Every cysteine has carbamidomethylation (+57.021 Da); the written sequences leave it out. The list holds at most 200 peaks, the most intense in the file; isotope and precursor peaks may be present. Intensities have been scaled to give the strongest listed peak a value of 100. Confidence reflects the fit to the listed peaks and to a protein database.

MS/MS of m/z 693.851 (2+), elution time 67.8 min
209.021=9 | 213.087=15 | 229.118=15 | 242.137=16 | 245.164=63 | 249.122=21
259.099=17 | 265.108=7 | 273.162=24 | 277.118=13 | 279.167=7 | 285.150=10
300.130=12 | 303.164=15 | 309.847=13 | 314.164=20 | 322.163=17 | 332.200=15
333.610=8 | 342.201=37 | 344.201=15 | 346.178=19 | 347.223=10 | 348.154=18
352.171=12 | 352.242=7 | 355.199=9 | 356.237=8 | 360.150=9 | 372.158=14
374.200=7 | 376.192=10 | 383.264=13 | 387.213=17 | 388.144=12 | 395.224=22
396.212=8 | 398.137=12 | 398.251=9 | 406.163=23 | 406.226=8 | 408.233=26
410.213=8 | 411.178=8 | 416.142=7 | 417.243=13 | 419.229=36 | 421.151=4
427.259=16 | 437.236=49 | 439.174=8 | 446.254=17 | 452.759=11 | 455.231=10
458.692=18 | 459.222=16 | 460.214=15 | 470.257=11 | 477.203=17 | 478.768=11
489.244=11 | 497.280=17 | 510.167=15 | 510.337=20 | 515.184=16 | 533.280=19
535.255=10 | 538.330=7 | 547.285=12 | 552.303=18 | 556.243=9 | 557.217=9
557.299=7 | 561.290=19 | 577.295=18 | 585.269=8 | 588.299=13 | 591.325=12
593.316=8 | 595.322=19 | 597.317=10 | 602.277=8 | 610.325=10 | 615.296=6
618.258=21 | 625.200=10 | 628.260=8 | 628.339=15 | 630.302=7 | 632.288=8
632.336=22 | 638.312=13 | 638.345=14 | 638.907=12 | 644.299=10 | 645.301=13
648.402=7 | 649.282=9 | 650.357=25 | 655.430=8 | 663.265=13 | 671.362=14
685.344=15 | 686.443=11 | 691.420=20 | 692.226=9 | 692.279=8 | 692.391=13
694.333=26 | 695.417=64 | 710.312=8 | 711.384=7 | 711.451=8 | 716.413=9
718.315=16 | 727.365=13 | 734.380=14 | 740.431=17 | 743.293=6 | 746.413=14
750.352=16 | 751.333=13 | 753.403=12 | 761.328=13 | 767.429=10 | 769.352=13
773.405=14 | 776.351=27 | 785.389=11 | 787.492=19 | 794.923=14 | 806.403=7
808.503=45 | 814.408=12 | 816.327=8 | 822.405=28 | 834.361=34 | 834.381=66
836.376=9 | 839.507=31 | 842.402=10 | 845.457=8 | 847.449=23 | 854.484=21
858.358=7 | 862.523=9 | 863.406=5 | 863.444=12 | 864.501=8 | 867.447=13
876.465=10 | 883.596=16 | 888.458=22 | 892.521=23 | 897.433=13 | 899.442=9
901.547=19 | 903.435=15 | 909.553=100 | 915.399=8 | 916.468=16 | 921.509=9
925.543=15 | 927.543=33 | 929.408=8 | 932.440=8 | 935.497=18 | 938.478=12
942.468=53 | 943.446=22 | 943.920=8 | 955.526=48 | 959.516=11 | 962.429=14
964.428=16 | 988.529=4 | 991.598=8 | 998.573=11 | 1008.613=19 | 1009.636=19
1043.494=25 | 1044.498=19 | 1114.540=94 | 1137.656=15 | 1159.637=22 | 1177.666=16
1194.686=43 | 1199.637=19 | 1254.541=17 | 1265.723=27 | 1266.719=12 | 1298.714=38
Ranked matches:
  [Delta:H(2)C(2)]-VFATFNEELYK (doubtful, 35%)
  anything else (leaning, 65%)
Interpreted peaks: {"552.303": "y4+", "942.468": "y7+", "1043.494": "y8+", "1114.540": "y9+", "273.162": "b2+", "344.201": "b3+", "964.428": "b8+", "406.226": "y3-NH3+", "245.164": "a2+", "685.344": "p-NH3++", "1044.498": "y8+ M+1"}

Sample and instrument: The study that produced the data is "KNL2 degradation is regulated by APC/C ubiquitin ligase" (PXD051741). Sample from Arabidopsis thaliana. The sample: extract: IgG bead affinity purification, in-gel tryptic digest. Proteins were proteolysed with trypsin. MS/MS acquired on maXis.